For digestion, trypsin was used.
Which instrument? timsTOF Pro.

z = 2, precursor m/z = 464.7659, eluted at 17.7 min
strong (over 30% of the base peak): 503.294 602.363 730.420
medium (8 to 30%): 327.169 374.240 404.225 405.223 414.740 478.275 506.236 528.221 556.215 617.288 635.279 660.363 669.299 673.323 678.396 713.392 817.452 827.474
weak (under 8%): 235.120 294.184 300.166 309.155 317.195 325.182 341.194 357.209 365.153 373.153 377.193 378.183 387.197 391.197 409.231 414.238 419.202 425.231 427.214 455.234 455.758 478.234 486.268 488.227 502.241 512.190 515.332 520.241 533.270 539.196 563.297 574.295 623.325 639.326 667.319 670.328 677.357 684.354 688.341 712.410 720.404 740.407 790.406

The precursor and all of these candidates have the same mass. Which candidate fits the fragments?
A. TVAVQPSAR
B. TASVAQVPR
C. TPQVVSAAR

Option C.

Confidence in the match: 99%
Interpreted peaks:
y3-NH3 300.166
b3-H2O 309.155
y3 317.195
b3 327.169
y4-NH3 387.197
y4 404.225
y8²⁺ 414.238
precursor-H2O²⁺ 455.758
y5-NH3 486.268
y5 503.294
y6 602.363
y7-H2O 712.410
y7-NH3 713.392
y7 730.420
y8 827.474